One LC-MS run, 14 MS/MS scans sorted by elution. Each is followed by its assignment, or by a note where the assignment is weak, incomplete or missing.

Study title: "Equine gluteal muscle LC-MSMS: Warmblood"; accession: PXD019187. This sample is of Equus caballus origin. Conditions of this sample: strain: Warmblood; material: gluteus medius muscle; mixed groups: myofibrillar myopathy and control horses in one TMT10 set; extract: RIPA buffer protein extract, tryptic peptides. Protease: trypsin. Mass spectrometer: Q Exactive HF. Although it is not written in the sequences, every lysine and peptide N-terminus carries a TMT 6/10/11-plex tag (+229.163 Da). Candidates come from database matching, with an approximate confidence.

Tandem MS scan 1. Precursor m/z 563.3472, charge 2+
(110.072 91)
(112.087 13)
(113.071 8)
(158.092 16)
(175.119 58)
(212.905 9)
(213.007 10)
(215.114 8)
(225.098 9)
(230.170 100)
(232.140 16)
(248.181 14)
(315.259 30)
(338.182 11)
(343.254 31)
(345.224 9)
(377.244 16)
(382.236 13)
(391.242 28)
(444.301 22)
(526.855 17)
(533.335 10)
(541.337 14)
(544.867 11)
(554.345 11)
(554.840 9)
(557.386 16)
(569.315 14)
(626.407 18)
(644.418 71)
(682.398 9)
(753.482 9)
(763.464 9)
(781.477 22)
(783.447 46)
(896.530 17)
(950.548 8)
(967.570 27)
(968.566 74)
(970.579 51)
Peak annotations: [(175.119, "y1 +R"), (232.140, "y2 +G"), (345.224, "y3 +I"), (569.315, "y5 +SH"), (682.398, "y6 +I"), (783.447, "y7 +T"), (343.254, "b1 +I"), (444.301, "b2 +T"), (557.386, "b3 +I"), (644.418, "b4 +S"), (781.477, "b5 +H"), (391.242, "b5(2+)"), (158.092, "y1-NH3"), (215.114, "y2-NH3"), (626.407, "b4-H2O"), (763.464, "b5-H2O"), (382.236, "b5-H2O(2+)"), (315.259, "a1"), (753.482, "a5"), (554.345, "prec-H2O(2+)"), (554.840, "prec-NH3(2+)"), (225.098, "internal SH"), (338.182, "internal ISH"), (110.072, "imm. H"), (112.087, "imm. R-NH3"), (230.170, "cleaved tag")]
Candidates, best first:
- ITISHIGR	0.99
Modified residues: only the fixed ones; Cleavages seen: 7 of 7; Order taken from the database: none

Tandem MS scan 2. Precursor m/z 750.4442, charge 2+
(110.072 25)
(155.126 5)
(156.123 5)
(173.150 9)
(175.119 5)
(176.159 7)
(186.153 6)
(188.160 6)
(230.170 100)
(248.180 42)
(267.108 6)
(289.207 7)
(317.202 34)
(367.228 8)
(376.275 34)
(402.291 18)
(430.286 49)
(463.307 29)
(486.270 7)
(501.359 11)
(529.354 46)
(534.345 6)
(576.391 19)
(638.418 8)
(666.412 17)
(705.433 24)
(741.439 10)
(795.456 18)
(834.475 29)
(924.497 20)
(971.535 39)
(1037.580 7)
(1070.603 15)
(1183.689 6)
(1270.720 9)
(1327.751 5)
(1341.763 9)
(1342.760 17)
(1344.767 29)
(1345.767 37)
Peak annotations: [(376.275, "y1 +K"), (463.307, "y2 +S"), (576.391, "y3 +I"), (705.433, "y4 +E"), (834.475, "y5 +E"), (971.535, "y6 +H"), (486.270, "y6(2+)"), (1070.603, "y7 +V"), (1183.689, "y8 +I"), (317.202, "b1 +S"), (430.286, "b2 +I"), (529.354, "b3 +V"), (666.412, "b4 +H"), (795.456, "b5 +E"), (924.497, "b6 +E"), (1037.580, "b7 +I"), (289.207, "a1"), (402.291, "a2"), (501.359, "a3"), (638.418, "a4"), (741.439, "prec-H2O(2+)"), (267.108, "internal HE"), (110.072, "imm. H"), (230.170, "cleaved tag")]
Candidates, best first:
- SIVHEEISK	0.99
Modified residues: only the fixed ones; Cleavages seen: 8 of 8; Order taken from the database: none

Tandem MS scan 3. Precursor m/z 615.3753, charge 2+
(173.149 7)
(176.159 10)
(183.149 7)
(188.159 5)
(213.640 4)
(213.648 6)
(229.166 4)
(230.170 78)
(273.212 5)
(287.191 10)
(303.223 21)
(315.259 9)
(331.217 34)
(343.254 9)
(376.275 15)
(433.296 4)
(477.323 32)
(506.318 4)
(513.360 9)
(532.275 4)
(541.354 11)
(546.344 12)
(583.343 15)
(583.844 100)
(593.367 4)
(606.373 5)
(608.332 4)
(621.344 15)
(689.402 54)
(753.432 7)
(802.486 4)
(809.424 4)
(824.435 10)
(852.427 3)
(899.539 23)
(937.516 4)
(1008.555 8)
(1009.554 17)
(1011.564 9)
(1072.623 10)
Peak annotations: [(376.275, "y1 +K"), (477.323, "y2 +T"), (689.402, "y4 +PD"), (802.486, "y5 +I"), (899.539, "y6 +P"), (331.217, "b1 +T"), (541.354, "b3 +PI"), (753.432, "b5 +PD"), (303.223, "a1"), (513.360, "a3"), (606.373, "prec-H2O(2+)"), (230.170, "cleaved tag")]
Candidates, best first:
- TPIPDTK	0.99
Modified residues: only the fixed ones; Cleavages seen: 5 of 6; Order taken from the database: P4-D5

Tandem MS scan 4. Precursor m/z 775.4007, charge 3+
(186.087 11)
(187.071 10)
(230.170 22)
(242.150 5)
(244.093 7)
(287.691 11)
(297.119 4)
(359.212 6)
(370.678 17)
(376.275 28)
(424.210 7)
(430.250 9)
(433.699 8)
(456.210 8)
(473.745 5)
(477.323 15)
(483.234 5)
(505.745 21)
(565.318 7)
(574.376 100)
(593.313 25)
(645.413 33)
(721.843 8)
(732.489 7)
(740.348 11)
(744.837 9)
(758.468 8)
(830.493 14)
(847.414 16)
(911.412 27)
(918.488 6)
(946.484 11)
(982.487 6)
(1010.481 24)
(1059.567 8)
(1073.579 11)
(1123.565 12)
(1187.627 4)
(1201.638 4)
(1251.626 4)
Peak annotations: [(376.275, "y1 +K"), (477.323, "y2 +T"), (574.376, "y3 +P"), (287.691, "y3(2+)"), (645.413, "y4 +A"), (830.493, "y6 +GQ"), (1073.579, "y9 +GGE"), (1201.638, "y10 +Q"), (359.212, "b1 +E"), (430.250, "b2 +A"), (593.313, "b3 +Y"), (740.348, "b4 +M[Oxidation]"), (911.412, "b6 +GN"), (1010.481, "b7 +V"), (1123.565, "b8 +L"), (1251.626, "b9 +Q"), (847.414, "b6-CH4SO"), (946.484, "b7-CH4SO"), (1059.567, "b8-CH4SO"), (1187.627, "b9-CH4SO"), (565.318, "a3"), (982.487, "a7"), (186.087, "internal QG"), (187.071, "internal GE"), (242.150, "internal LQ"), (244.093, "internal GGE"), (230.170, "cleaved tag")]
Candidates, best first:
- EAYM[Oxidation]GNVLQGGEGQAPTK	0.99
Modified residues: oxidation on M4; Cleavages seen: 13 of 17; Order taken from the database: G5-N6, G10-E12, G13-Q14

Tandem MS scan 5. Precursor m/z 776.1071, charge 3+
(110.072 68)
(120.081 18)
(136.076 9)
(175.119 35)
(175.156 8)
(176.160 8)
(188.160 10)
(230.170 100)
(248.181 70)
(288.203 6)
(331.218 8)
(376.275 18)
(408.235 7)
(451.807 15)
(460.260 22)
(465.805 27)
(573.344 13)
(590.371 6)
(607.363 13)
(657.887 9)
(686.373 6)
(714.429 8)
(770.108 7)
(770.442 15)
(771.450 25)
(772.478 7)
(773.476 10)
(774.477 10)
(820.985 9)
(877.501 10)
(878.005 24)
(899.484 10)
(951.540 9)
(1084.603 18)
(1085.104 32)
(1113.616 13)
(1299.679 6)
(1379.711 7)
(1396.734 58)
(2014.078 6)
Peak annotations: [(175.119, "y1 +R"), (288.203, "y2 +L"), (686.373, "y5 +NFH"), (899.484, "y7 +NV"), (1113.616, "y9 +TL"), (1299.679, "y11 +GE"), (1396.734, "y12 +P"), (877.501, "y13(2+) +K"), (331.218, "b1 +T"), (460.260, "b2 +E"), (573.344, "b3 +L"), (465.805, "b4(2+) +K"), (607.363, "b7(2+) +PGE"), (657.887, "b8(2+) +T"), (714.429, "b9(2+) +L"), (771.450, "b10(2+) +N"), (820.985, "b11(2+) +V"), (878.005, "b12(2+) +N"), (951.540, "b13(2+) +F"), (408.235, "y3-NH3"), (1379.711, "y12-NH3"), (770.108, "prec-H2O(3+)"), (770.442, "prec-NH3(3+)"), (110.072, "imm. H"), (120.081, "imm. F"), (230.170, "cleaved tag")]
Candidates, best first:
- TELKPGETLNVNFHLR	0.99
Modified residues: only the fixed ones; Cleavages seen: 14 of 15; Order taken from the database: G6-E7

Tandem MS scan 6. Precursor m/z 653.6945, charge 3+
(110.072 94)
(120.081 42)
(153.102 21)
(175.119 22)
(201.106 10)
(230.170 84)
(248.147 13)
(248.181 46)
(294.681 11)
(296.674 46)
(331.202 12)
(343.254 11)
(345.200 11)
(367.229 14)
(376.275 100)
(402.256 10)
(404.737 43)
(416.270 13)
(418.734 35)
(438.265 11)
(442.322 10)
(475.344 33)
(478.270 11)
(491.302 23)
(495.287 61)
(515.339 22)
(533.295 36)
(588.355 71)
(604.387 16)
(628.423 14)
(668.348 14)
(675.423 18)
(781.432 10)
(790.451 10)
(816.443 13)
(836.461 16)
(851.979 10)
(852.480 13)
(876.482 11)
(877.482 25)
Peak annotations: [(376.275, "y1 +K"), (475.344, "y2 +V"), (604.387, "y3 +E"), (675.423, "y4 +A"), (790.451, "y5 +D"), (877.482, "y6 +S"), (367.229, "b1 +H"), (438.265, "b2 +A"), (495.287, "b3 +G"), (248.147, "b3(2+)"), (296.674, "b4(2+) +P"), (345.200, "b5(2+) +P"), (836.461, "b6 +F"), (418.734, "b6(2+)"), (110.072, "imm. H"), (120.081, "imm. F"), (230.170, "cleaved tag")]
Candidates, best first:
- HAGPPFFVSDAEVK	0.99
Modified residues: only the fixed ones; Cleavages seen: 12 of 13; Order taken from the database: F7-V8

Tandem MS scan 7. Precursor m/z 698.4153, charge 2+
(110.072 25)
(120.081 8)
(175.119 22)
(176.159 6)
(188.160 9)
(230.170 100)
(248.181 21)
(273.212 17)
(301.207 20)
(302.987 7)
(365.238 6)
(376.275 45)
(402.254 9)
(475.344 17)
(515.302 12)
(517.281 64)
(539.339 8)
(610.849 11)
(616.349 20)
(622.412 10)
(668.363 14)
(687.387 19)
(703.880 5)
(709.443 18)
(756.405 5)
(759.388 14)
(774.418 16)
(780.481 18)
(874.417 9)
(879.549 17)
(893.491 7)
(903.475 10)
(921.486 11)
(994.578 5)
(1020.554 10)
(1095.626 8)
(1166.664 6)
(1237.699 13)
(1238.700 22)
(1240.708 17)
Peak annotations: [(376.275, "y1 +K"), (475.344, "y2 +V"), (622.412, "y3 +F"), (709.443, "y4 +S"), (780.481, "y5 +A"), (879.549, "y6 +V"), (994.578, "y7 +D"), (1095.626, "y8 +T"), (301.207, "b1 +A"), (402.254, "b2 +T"), (517.281, "b3 +D"), (616.349, "b4 +V"), (687.387, "b5 +A"), (774.418, "b6 +S"), (921.486, "b7 +F"), (1020.554, "b8 +V"), (756.405, "b6-H2O"), (903.475, "b7-H2O"), (273.212, "a1"), (893.491, "a7"), (120.081, "imm. F"), (230.170, "cleaved tag")]
Candidates, best first:
- ATDVASFVK	0.99
Modified residues: only the fixed ones; Cleavages seen: 8 of 8; Order taken from the database: none

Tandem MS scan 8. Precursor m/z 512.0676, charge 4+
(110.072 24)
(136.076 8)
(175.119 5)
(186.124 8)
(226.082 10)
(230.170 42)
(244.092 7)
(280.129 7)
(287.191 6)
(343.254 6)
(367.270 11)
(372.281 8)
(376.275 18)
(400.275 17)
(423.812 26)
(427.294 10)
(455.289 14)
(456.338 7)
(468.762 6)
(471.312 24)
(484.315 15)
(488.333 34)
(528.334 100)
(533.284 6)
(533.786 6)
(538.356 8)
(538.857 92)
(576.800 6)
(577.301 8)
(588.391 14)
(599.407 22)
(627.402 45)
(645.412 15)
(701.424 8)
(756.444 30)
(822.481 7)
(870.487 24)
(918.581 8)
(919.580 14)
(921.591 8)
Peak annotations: [(376.275, "y1 +K"), (367.270, "y2(2+) +K"), (423.812, "y3(2+) +L"), (488.333, "y4(2+) +E"), (538.857, "y5(2+) +T"), (588.391, "y6(2+) +V"), (645.412, "y7(2+) +N"), (287.191, "b1 +G"), (400.275, "b2 +L"), (471.312, "b3 +A"), (528.334, "b4 +G"), (627.402, "b5 +V"), (756.444, "b6 +E"), (870.487, "b7 +N"), (701.424, "y8-NH3(2+)"), (372.281, "a2"), (599.407, "a5"), (226.082, "internal EN-H2O"), (244.092, "internal EN"), (230.170, "cleaved tag")]
Candidates, best first:
- GLAGVENVTELKK	0.99
Modified residues: only the fixed ones; Cleavages seen: 12 of 12; Order taken from the database: none

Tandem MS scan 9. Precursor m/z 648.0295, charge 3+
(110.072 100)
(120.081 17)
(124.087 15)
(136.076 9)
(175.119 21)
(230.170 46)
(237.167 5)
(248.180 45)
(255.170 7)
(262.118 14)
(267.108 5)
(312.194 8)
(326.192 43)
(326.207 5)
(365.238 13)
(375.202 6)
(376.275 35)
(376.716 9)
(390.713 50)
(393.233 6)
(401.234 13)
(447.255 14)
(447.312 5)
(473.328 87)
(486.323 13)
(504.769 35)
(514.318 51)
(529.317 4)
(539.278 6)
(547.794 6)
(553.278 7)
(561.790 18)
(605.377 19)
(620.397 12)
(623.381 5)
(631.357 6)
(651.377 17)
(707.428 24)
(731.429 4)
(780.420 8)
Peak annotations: [(376.275, "y1 +K"), (473.328, "y2 +P"), (237.167, "y2(2+)"), (620.397, "y3 +F"), (707.428, "y4 +S"), (401.234, "b2 +NG"), (514.318, "b3 +I"), (651.377, "b4 +H"), (326.192, "b4(2+)"), (780.420, "b5 +E"), (390.713, "b5(2+)"), (447.255, "b6(2+) +L"), (504.769, "b7(2+) +D"), (561.790, "b8(2+) +N"), (553.278, "b8-NH3(2+)"), (486.323, "a3"), (623.381, "a4"), (267.108, "internal HE"), (110.072, "imm. H"), (120.081, "imm. F"), (230.170, "cleaved tag")]
Candidates, best first:
- NGIHELDNISFPK	0.99
Modified residues: only the fixed ones; Cleavages seen: 11 of 12; Order taken from the database: N1-G2

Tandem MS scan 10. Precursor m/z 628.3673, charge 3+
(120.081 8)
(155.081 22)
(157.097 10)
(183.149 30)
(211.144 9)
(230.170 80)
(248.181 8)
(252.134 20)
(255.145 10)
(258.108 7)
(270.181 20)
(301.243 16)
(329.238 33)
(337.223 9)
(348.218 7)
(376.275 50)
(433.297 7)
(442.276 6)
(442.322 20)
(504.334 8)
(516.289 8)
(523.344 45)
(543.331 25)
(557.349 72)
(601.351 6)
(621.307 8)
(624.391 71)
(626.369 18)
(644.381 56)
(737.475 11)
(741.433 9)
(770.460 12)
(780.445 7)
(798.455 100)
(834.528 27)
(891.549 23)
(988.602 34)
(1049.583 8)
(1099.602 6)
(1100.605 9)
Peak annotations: [(376.275, "y1 +K"), (523.344, "y2 +F"), (624.391, "y3 +T"), (737.475, "y4 +I"), (834.528, "y5 +P"), (891.549, "y6 +G"), (988.602, "y7 +P"), (543.331, "y8(2+) +P"), (329.238, "b1 +V"), (442.322, "b2 +L"), (557.349, "b3 +D"), (644.381, "b4 +S"), (741.433, "b5 +P"), (798.455, "b6 +G"), (1049.583, "b9 +PPG"), (626.369, "b4-H2O"), (780.445, "b6-H2O"), (301.243, "a1"), (770.460, "a6"), (155.081, "internal PG"), (183.149, "internal PI-CO"), (211.144, "internal PI"), (252.134, "internal PGP"), (120.081, "imm. F"), (230.170, "cleaved tag")]
Candidates, best first:
- VLDSPGPPGPITFK	0.99
Modified residues: only the fixed ones; Cleavages seen: 13 of 13; Order taken from the database: none

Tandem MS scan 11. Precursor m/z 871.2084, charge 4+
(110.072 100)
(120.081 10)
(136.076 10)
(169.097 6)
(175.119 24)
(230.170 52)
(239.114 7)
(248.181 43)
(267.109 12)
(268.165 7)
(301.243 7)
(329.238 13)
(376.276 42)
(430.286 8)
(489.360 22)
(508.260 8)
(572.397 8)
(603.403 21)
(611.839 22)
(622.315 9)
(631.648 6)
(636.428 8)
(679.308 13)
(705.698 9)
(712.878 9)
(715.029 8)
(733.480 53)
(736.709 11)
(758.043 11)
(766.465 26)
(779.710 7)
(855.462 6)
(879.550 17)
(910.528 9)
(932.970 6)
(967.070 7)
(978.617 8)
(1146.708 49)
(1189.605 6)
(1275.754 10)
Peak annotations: [(376.276, "y1 +K"), (489.360, "y2 +L"), (603.403, "y3 +N"), (766.465, "y4 +Y"), (879.550, "y5 +L"), (1146.708, "y8 +PAV"), (1275.754, "y9 +E"), (508.260, "b2 +YD"), (611.839, "b6(2+)"), (712.878, "b8(2+) +MA"), (169.097, "internal PA"), (239.114, "internal TH"), (267.109, "internal HE"), (268.165, "internal PAV"), (110.072, "imm. H"), (136.076, "imm. Y"), (230.170, "cleaved tag")]
Candidates, best first:
- YDKIEDMAM[Oxidation]M[Oxidation]THLHEPAVLYNLK	0.80
- YDKIEDM[Oxidation]AM[Oxidation]MTHLHEPAVLYNLK	0.10
- YDKIEDM[Oxidation]AMM[Oxidation]THLHEPAVLYNLK	0.10
The fragments leave the site open.

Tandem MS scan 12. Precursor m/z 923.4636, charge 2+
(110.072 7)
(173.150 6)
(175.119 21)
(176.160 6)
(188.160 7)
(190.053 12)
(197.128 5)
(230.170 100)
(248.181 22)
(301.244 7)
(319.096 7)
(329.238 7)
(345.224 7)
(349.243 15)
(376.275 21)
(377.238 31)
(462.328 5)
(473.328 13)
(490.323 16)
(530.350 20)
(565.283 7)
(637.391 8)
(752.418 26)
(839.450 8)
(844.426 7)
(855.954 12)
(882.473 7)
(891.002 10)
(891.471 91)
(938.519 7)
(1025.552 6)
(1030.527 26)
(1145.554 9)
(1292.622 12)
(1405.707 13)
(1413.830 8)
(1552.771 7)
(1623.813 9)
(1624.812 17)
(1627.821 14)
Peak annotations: [(175.119, "y1 +R"), (345.224, "y3 +GL"), (377.238, "b1 +F"), (490.323, "b2 +L"), (637.391, "b3 +F"), (752.418, "b4 +D"), (839.450, "b5 +S"), (938.519, "b6 +V"), (1025.552, "b7 +S"), (844.426, "y8-CH4SO"), (1030.527, "y10-CH4SO"), (1145.554, "y11-CH4SO"), (1292.622, "y12-CH4SO"), (1405.707, "y13-CH4SO"), (349.243, "a1"), (462.328, "a2"), (891.471, "prec-CH4SO(2+)"), (230.170, "cleaved tag")]
Candidates, best first:
- FLFDSVSSQNM[Oxidation]GLR	0.99
Modified residues: oxidation on M11; Cleavages seen: 9 of 13; Order taken from the database: S8-M11, G12-L13

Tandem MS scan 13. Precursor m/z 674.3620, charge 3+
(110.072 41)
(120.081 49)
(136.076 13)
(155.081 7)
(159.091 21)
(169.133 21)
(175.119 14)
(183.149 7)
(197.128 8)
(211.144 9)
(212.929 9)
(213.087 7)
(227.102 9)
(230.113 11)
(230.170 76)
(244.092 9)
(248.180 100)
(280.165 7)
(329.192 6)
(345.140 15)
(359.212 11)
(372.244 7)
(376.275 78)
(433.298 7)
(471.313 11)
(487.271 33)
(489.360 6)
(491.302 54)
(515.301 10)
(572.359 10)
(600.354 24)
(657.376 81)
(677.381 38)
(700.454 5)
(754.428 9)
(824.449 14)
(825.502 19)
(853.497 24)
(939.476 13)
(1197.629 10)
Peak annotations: [(376.275, "y1 +K"), (491.302, "y2 +D"), (677.381, "y3 +W"), (824.449, "y4 +F"), (939.476, "y5 +D"), (359.212, "b1 +E"), (487.271, "b2 +Q"), (600.354, "b3 +L"), (657.376, "b4 +G"), (754.428, "b5 +P"), (853.497, "b6 +V"), (1197.629, "b9 +TQD"), (572.359, "a3"), (825.502, "a6"), (155.081, "internal GP"), (169.133, "internal PV-CO"), (197.128, "internal PV"), (230.113, "internal TQ"), (244.092, "internal QD"), (345.140, "internal TQD"), (120.081, "imm. F"), (159.091, "imm. W"), (230.170, "cleaved tag")]
Candidates, best first:
- EQLGPVTQDFWDK	0.99
Modified residues: only the fixed ones; Cleavages seen: 11 of 12; Order taken from the database: T7-Q8

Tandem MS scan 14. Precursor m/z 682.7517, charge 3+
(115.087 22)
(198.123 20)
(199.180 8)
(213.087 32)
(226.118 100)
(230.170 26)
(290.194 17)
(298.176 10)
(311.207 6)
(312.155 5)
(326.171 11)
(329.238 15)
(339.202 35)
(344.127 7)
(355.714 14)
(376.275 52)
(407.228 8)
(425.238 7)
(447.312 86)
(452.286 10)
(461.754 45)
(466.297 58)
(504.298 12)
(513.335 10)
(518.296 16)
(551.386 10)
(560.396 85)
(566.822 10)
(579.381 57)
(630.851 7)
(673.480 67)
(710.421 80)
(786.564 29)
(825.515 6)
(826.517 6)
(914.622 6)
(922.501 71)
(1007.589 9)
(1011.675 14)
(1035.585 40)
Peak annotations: [(376.275, "y1 +K"), (447.312, "y2 +A"), (560.396, "y3 +L"), (673.480, "y4 +I"), (786.564, "y5 +I"), (914.622, "y6 +Q"), (1011.675, "y7 +P"), (329.238, "b1 +V"), (466.297, "b2 +H"), (579.381, "b3 +I"), (290.194, "b3(2+)"), (710.421, "b4 +M"), (355.714, "b4(2+)"), (922.501, "b6 +PD"), (461.754, "b6(2+)"), (1035.585, "b7 +I"), (518.296, "b7(2+)"), (566.822, "b8(2+) +P"), (630.851, "b9(2+) +Q"), (551.386, "a3"), (1007.589, "a7"), (198.123, "internal PQ-CO"), (213.087, "internal PD"), (226.118, "internal PQ"), (326.171, "internal PDI"), (339.202, "internal IPQ"), (344.127, "internal MPD"), (452.286, "internal IPQI"), (230.170, "cleaved tag")]
Candidates, best first:
- VHIMPDIPQIILAK	0.99
Modified residues: only the fixed ones; Cleavages seen: 12 of 13; Order taken from the database: P5-D6